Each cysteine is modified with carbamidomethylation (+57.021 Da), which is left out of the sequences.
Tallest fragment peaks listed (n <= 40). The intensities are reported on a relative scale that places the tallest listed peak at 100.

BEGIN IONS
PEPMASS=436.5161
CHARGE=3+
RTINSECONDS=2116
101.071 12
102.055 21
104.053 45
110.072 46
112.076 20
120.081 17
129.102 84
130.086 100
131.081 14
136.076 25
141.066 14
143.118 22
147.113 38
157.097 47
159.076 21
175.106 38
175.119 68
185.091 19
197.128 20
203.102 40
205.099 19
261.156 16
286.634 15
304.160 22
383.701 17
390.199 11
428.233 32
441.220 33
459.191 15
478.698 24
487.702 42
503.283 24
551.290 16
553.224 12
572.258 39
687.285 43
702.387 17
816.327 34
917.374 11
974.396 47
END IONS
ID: TTMGTEDMHER
Match confidence: very high, 99%
Formula: C50H82N16O21S2 | Monoisotopic mass: 1306.5282 Da | Precursor mass error: -1.3 ppm | From protein: Solute carrier organic anion transporter family member 2B1 (Slco2b1, Q8BXB6) | Species: Mus musculus
Assigned peaks: {"y1": 175.12, "y8": 974.40, "Imm-H": 110.07, "Imm-M": 104.05, "y5": 687.29, "y8 2+": 487.70, "b2": 203.10, "y4": 572.26, "a2": 175.11, "y6": 816.33, "y3": 441.22, "y8-H2O 2+": 478.70, "y2": 304.16, "Imm-E": 102.06, "int GT": 159.08, "b2-H2O": 185.09, "y4 2+": 286.63, "y7 2+": 459.19, "int GT-H2O": 141.07, "int GT-CO": 131.08, "y9 2+": 553.22, "y7": 917.37}

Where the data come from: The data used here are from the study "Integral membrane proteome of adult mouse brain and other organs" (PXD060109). The sample under study is from Mus musculus. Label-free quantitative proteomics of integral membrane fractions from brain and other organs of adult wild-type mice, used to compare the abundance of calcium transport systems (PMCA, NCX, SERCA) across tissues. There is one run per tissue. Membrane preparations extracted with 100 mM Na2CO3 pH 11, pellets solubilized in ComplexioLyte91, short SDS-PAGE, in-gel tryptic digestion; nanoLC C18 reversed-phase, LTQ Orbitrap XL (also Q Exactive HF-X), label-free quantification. Experimental condition: genotype: wild type; material: spleen; extract: integral membrane fraction (carbonate-extracted); time: adult. Digestion of the proteins employed trypsin.